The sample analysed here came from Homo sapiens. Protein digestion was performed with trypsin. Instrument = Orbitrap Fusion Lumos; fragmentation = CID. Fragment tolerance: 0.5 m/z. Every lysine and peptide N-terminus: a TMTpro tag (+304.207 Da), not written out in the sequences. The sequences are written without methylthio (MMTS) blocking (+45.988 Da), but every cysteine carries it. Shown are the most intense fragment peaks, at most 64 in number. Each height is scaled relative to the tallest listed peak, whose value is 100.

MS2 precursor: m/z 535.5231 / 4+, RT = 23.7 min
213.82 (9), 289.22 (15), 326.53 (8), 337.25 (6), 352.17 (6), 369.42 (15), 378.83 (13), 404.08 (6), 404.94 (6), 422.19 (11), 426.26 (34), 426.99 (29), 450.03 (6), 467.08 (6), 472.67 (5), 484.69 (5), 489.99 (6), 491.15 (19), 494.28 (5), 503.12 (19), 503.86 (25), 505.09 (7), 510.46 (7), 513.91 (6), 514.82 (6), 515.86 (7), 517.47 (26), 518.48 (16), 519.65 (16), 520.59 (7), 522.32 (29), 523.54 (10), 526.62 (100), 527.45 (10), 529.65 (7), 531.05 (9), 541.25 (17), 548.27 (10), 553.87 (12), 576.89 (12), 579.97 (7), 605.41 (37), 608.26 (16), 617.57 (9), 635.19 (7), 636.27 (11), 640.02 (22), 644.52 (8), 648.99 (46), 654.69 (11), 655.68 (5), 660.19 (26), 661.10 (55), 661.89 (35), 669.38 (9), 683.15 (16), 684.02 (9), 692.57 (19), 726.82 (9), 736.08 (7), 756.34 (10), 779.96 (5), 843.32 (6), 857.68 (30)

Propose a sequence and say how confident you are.
1. KDEGGGGSSSQDHGGR: 99%

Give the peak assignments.
213.82 (y(4) 2+), 289.22 (y(3)), 369.42 (b(1) 2+), 378.83 (y(7) 2+), 422.19 (y(8) 2+), 426.26 (y(4)), 426.99 (b(2) 2+), 494.28 (y(10) 2+), 541.25 (y(5)), 548.27 (b(5) 2+), 576.89 (b(6) 2+), 579.97 (y(13) 2+), 605.41 (b(7) 2+), 640.02 (b(8)-H2O 2+), 644.52 (y(14) 2+), 648.99 (b(8) 2+), 669.38 (y(6)), 692.57 (b(9) 2+), 736.08 (b(10) 2+), 756.34 (y(7)), 843.32 (y(8)), 857.68 (b(12) 2+)